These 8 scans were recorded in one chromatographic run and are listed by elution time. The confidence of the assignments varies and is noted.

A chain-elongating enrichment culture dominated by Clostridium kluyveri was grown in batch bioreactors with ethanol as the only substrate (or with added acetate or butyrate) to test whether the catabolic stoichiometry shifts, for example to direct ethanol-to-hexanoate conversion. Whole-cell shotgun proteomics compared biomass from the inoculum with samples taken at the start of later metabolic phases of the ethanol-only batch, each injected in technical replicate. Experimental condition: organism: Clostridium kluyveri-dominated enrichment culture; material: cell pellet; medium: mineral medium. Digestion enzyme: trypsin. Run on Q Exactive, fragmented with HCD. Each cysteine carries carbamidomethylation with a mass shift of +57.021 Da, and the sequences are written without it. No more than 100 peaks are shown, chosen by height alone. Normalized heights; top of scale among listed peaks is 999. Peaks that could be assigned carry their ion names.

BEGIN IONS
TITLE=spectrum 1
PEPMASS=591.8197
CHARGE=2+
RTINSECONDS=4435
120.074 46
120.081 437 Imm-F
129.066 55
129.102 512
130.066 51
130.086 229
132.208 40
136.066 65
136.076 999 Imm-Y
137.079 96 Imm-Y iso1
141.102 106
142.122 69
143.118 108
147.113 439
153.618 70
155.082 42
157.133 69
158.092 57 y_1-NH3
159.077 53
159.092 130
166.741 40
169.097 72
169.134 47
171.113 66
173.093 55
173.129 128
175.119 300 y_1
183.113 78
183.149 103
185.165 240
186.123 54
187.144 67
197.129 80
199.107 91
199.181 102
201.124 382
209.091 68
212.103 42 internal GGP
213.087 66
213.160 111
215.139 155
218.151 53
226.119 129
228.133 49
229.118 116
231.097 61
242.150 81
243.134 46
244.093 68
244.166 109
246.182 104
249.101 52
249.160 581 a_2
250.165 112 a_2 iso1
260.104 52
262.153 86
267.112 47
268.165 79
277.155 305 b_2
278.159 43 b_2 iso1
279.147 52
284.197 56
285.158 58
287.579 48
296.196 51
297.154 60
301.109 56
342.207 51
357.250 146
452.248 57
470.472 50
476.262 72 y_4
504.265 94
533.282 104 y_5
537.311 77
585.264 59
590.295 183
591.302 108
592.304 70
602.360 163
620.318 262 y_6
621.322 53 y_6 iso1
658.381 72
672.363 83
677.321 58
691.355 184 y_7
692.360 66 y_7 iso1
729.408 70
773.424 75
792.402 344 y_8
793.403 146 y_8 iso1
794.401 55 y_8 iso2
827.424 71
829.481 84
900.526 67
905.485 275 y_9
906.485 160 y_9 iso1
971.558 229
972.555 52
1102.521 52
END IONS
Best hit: LYLTASGGPFR selected as M+1 [confident, 99%]
Monoisotopic mass: 1180.6241 Da | Bonds covered: 7 of 10 | Order not fixed by the main ion series: L1-Y2, G8-F10

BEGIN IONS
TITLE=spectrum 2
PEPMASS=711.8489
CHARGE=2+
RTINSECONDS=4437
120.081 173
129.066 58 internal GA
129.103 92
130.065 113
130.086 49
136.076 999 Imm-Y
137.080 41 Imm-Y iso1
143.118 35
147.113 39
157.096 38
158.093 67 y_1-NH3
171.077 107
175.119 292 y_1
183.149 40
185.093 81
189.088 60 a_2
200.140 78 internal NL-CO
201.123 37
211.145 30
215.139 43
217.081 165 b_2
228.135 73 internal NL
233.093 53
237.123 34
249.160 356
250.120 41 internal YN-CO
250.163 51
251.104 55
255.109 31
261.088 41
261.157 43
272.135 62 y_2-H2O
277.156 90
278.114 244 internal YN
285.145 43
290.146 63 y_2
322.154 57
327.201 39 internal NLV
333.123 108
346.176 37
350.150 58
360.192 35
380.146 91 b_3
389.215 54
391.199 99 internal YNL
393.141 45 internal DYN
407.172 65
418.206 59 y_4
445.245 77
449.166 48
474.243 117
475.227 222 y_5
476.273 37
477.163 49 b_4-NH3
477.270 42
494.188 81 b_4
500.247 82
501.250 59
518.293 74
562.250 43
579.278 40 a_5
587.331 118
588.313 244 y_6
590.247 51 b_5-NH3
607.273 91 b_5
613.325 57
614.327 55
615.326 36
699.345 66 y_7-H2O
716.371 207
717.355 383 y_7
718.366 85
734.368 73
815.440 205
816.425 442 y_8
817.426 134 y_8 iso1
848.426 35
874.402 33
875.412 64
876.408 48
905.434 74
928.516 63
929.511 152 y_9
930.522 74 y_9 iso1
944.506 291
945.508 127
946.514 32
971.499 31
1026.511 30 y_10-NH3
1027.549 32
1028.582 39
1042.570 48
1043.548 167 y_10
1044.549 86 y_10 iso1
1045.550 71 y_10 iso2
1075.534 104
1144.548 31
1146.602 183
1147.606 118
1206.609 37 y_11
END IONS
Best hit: TDYNLVELGGAN[+0.9840]R [confident, 99%]
Monoisotopic mass: 1421.6787 Da | Precursor error: +3.2 ppm | Bonds covered: 10 of 12 | Order not fixed by the main ion series: T1-D2, G10-A11

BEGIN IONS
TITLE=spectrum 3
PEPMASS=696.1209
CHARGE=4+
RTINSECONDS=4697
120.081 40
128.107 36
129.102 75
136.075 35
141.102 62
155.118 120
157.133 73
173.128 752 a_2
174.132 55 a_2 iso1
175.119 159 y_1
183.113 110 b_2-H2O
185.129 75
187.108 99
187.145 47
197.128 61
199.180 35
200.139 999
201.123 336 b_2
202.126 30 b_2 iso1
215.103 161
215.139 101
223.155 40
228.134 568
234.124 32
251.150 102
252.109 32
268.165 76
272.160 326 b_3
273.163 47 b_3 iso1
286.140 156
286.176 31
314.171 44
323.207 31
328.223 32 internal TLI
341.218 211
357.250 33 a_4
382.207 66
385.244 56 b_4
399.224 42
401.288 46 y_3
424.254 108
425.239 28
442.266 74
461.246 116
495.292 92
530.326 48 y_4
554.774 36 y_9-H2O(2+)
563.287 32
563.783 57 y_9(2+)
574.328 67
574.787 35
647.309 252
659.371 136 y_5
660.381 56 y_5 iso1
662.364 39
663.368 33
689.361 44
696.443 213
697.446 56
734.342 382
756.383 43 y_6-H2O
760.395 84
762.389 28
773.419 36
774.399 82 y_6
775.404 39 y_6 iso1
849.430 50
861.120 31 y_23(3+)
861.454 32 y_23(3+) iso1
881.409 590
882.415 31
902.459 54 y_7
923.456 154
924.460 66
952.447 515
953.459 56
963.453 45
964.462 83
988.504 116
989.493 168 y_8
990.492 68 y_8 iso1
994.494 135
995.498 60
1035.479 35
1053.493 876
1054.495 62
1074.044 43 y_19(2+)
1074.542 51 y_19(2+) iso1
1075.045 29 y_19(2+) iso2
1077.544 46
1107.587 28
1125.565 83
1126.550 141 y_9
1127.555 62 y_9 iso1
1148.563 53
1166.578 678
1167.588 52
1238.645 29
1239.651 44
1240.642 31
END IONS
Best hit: SLALLHNQGSGHTLIIHSQN[+0.9840]EEIIR [fairly confident, 90%]; else SLALLHNQGSGHTLIIHSQ[+0.9840]NEEIIR [doubtful, 5%]
The peaks do not settle the modification site.
Monoisotopic mass: 2780.4569 Da | Precursor error: -0.9 ppm | Bonds covered: 12 of 24 | Order not fixed by the main ion series: S1-L2, L5-H6, N7-I16

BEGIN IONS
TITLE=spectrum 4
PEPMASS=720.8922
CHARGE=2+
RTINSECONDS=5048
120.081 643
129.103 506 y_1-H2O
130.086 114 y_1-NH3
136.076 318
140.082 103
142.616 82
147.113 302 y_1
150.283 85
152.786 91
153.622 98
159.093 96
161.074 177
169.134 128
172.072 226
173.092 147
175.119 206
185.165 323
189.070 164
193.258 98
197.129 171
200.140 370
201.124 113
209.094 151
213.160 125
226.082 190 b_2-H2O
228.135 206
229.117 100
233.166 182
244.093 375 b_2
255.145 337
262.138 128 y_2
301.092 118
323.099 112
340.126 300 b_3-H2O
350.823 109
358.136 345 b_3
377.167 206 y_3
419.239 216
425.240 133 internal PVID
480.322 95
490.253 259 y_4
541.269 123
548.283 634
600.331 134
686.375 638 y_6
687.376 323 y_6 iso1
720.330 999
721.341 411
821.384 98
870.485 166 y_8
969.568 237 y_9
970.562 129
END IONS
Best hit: ENNIVAIPVIDDK selected as M+1 [confident, 99%]
Monoisotopic mass: 1438.7668 Da | Bonds covered: 9 of 12 | Order not fixed by the main ion series: E1-N2, A6-I7, P8-V9

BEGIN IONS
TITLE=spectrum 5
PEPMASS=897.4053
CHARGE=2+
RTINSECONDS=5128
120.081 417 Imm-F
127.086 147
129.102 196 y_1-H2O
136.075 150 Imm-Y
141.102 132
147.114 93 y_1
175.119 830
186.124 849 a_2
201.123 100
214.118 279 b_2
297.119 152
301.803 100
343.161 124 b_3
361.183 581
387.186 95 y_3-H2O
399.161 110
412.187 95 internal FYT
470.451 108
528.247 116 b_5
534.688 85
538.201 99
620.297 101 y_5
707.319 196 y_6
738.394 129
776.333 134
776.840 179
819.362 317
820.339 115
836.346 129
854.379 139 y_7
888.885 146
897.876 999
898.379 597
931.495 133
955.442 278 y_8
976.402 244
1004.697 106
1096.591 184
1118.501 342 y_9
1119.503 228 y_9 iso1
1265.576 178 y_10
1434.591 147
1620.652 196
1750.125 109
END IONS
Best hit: NVENAFYTFSNTEEK selected as M+1 [confident, 99%]
Monoisotopic mass: 1791.7952 Da | Bonds covered: 9 of 14 | Order not fixed by the main ion series: N1-V2, N4-A5, N11-E14

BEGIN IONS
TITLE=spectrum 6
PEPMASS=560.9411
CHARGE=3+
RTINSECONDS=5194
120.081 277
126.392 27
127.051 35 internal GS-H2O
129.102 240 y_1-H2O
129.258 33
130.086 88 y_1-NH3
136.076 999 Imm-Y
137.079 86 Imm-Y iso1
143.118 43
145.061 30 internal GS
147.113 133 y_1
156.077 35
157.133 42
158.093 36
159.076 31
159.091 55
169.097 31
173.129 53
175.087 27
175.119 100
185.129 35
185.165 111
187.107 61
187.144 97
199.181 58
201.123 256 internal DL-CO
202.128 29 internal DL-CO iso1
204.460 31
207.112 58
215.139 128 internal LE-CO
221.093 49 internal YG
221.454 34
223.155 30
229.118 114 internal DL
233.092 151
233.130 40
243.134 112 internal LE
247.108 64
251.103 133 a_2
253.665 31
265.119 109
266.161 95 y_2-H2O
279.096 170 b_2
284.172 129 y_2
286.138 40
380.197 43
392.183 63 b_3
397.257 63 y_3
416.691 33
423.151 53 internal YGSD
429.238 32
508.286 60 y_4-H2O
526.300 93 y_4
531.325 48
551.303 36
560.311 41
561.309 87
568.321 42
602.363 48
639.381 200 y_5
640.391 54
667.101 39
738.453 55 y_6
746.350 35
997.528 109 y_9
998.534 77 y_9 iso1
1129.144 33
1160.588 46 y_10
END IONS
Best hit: YDLEYGSDVLQ[+0.9840]IHK [confident, 99%]
Monoisotopic mass: 1679.8043 Da | Precursor error: -1.7 ppm | Bonds covered: 10 of 13 | Order not fixed by the main ion series: Y1-D2, G6-D8

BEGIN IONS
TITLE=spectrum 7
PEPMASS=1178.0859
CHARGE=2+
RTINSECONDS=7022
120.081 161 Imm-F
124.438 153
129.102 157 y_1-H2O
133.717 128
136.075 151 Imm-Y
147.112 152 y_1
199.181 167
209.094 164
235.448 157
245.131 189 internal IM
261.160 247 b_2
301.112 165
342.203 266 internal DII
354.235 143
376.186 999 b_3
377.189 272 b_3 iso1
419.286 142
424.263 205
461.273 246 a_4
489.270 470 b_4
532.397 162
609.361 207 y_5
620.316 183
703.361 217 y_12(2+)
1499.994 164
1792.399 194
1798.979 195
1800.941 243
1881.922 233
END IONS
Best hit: IFDIIMN[+0.9840]TPYGTTYNSYVIK selected as M+1 [tentative, 50%]; else IFDIIMNTPYGTTYN[+0.9840]SYVIK selected as M+1 [doubtful, 30%]

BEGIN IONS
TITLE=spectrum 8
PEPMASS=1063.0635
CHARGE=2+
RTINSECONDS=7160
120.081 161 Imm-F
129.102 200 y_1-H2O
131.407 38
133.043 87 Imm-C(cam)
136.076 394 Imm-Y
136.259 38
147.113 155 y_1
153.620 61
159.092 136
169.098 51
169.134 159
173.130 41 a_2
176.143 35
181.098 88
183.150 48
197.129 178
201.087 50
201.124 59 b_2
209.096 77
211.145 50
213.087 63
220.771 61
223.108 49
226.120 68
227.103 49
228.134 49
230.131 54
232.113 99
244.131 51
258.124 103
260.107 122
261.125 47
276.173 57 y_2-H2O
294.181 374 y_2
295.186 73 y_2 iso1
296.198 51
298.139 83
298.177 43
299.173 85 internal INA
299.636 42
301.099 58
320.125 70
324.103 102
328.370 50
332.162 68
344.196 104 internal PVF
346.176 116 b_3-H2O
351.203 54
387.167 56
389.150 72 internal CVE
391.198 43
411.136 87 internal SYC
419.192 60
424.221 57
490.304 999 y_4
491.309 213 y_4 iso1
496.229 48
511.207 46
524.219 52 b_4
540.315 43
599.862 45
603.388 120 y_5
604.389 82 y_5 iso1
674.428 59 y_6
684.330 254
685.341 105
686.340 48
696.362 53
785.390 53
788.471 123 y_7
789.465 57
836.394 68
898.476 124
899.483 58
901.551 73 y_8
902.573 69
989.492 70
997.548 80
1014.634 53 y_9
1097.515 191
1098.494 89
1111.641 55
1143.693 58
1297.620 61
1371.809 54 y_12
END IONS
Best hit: ISYCVETQQIINALPVFK selected as M+2 [confident, 98%]
Monoisotopic mass: 2122.1133 Da | Bonds covered: 11 of 17 | Order not fixed by the main ion series: I1-S2, Y3-C4, V5-E6, T7-Q9, P15-V16